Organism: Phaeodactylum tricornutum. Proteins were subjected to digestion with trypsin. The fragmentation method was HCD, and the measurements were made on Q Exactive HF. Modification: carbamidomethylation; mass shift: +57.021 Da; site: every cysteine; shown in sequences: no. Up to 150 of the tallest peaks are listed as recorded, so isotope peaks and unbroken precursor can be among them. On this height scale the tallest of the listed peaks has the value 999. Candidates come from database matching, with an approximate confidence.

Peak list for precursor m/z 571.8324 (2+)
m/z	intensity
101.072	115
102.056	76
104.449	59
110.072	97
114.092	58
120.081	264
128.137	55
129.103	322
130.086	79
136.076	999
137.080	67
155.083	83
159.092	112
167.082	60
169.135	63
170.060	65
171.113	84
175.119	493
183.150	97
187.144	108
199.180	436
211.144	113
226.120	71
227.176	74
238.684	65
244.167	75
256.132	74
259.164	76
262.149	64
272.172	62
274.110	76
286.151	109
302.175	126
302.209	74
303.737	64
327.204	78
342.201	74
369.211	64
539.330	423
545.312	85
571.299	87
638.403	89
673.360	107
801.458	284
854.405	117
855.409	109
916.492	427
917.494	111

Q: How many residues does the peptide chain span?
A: It has 10 residues.

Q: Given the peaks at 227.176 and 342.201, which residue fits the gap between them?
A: The observed gap, 115.025, agrees with the residue mass of aspartate (D), 115.027.

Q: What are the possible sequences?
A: IIDYVPIGPR
Estimated confidence: firm, 99%
Next best: none

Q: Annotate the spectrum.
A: Imm-Y at 136.076, Imm-Y M+1 at 137.080, internal GP at 155.083, internal IG at 171.113, y1+ at 175.119, internal PI-CO at 183.150, a2+ at 199.180, internal PI at 211.144, b2+ at 227.176, y2+ at 272.172, b3+ at 342.201, y5+ at 539.330, y6+ at 638.403, y7+ at 801.458, y8+ at 916.492, y8+ M+1 at 917.494

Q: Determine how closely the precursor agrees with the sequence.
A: Error in ppm: +0.6 (calculated m/z 571.8320).

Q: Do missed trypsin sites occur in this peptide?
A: Zero missed sites.

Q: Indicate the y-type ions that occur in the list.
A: y1, y2, y5, y6, y7 and y8.